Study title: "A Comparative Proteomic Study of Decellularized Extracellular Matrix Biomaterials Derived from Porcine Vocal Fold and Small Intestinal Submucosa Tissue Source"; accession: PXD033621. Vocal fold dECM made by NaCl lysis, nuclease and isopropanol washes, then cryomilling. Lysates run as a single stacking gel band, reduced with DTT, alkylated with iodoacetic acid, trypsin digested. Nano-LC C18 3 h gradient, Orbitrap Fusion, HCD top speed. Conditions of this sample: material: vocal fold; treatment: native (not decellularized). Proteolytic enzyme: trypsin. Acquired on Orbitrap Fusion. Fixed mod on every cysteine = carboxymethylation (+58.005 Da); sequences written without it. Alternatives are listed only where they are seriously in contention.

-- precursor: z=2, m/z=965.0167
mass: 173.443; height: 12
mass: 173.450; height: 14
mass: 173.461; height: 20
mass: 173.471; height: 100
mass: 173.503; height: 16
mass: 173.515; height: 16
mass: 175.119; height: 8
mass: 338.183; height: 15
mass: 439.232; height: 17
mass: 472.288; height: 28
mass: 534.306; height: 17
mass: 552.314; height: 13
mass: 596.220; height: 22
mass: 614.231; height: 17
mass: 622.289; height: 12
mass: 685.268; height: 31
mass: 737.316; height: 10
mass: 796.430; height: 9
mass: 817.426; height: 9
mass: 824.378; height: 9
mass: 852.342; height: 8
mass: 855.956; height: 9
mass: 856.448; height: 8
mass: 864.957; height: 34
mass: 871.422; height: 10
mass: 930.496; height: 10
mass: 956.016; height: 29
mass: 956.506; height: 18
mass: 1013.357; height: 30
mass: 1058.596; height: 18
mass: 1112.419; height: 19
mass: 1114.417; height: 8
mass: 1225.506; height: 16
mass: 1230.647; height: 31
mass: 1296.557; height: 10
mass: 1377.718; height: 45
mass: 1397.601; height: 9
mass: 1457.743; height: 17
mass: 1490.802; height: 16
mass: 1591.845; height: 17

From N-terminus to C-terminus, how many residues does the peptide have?
17 residues in total.

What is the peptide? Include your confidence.
* SIHTLFGDKLCAIPSLR	secure

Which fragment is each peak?
mz,ion
1377.718,y12
864.957,y15++
1230.647,y11
956.016,p-H2O++
472.288,y4
956.506,p-NH3++
1058.596,y9
1591.845,y14
534.306,b5-H2O
1457.743,b13
439.232,b4
1490.802,y13
338.183,b3
552.314,b5
930.496,y8
871.422,b8
855.956,y15-H2O++
817.426,y7
796.430,y14++
856.448,y15-NH3++
175.119,y1

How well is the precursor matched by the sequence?
Referenced to the computed m/z of 965.0168, the error is -0.1 ppm.

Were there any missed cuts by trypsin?
Missed sites: 1, after K9.

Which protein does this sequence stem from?
Albumin (ALB, P08835), residues 89 to 105; number of other genes with the same peptide: 25.